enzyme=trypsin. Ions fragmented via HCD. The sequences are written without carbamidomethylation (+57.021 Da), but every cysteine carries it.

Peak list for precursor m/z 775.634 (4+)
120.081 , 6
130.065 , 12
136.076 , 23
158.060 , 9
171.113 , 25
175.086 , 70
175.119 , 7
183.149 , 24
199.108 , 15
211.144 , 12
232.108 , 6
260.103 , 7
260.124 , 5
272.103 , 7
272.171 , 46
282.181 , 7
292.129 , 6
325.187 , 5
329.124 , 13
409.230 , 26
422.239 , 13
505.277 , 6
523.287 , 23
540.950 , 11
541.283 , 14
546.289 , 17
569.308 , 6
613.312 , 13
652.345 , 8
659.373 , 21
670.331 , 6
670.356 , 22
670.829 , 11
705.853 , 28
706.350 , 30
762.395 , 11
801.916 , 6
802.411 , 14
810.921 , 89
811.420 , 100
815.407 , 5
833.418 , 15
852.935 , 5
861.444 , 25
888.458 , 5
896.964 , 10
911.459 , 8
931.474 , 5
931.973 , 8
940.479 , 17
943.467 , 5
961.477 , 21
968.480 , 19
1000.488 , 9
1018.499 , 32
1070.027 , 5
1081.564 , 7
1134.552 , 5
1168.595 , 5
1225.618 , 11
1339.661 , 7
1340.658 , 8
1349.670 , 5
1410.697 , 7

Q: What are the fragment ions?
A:
m/z 811.420: y15++ M+1
m/z 810.921: y15++
m/z 272.171: y2
m/z 1018.499: b10
m/z 706.350: y13++ M+1
m/z 705.853: y13++
m/z 409.230: y3
m/z 861.444: y16++
m/z 171.113: a2
m/z 183.149: PI-CO internal
m/z 136.076: Imm-Y
m/z 523.287: b6
m/z 670.356: b7
m/z 659.373: y5
m/z 961.477: b9
m/z 968.480: y8
m/z 940.479: y18++
m/z 546.289: y4
m/z 833.418: b8
m/z 199.108: b2
m/z 802.411: y15-NH3++
m/z 541.283: y9++
m/z 613.312: y11++
m/z 422.239: PPAGV internal
m/z 211.144: PI internal
m/z 540.950: y15+++
m/z 1225.618: y11
m/z 762.395: y14++
m/z 896.964: y17++
m/z 1000.488: b10-H2O
m/z 911.459: y7
m/z 652.345: b7-H2O
m/z 931.973: y18-NH3++
m/z 1340.658: y12 M+1
m/z 1339.661: y12
m/z 175.119: y1
m/z 1410.697: y13
m/z 282.181: PIA internal
m/z 260.103: GW(+15.99) internal
m/z 1081.564: y9
m/z 232.108: GW(+15.99)-CO internal
m/z 569.308: PPAGVF internal
m/z 670.331: y12++
m/z 801.916: y15-H2O++
m/z 292.129: YQ internal
m/z 505.277: b6-H2O
m/z 120.081: Imm-F
m/z 260.124: SAT internal
m/z 1070.027: y20++
m/z 888.458: y17-NH3++
m/z 325.187: PAGV internal
m/z 815.407: b8-H2O
m/z 931.474: y18-H2O++
m/z 852.935: y16-NH3++
m/z 1168.595: y10

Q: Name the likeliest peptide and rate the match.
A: TPPAGVFYQGW(+15.99)SATPIANGSLGHDIHHPR [fairly high, 90%]